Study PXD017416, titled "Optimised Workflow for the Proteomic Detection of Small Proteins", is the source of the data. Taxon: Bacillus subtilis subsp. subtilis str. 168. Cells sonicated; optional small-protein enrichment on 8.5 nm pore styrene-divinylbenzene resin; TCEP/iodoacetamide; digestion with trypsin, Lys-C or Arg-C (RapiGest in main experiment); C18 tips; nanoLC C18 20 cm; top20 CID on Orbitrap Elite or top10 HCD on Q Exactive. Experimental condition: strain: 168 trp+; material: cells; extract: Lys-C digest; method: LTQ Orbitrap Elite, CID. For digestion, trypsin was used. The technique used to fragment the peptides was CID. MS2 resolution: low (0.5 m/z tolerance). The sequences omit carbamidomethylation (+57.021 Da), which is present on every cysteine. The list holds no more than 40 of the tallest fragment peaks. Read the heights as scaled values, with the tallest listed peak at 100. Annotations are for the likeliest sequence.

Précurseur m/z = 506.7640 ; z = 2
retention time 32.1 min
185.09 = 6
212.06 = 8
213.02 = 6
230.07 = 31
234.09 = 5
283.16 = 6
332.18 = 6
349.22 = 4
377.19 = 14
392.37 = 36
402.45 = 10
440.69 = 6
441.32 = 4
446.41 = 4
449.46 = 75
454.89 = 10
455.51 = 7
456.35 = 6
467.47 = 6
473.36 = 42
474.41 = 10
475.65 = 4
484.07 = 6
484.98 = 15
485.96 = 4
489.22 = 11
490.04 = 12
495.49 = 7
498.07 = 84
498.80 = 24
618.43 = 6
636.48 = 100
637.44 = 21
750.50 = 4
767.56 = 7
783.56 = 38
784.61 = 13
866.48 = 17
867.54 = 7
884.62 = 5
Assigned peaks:
- 402.45: y3 +RVK
- 473.36: y4 +A
- 636.48: y5 +Y
- 783.56: y6 +F
- 392.37: y6²⁺
- 449.46: y7²⁺ +N
- 230.07: b2 +DN
- 377.19: b3 +F
- 767.56: b6 +YAR
- 866.48: b7 +V
- 618.43: y5-H2O
- 212.06: b2-H2O
- 750.50: b6-NH3
- 349.22: a3
- 498.07: prec-H2O²⁺
- 474.41: y4 iso1
- 637.44: y5 iso1
- 784.61: y6 iso1
- 867.54: b7 iso1
Rank 1: DNFYARVK - very high, 99%
Elemental formula: C46H69N13O13 | Error: -0.3 ppm | Share of listed intensity explained: 77% | Source protein: Oligopeptidase PepF (pepF, O31605) | Organism: Bacillus subtilis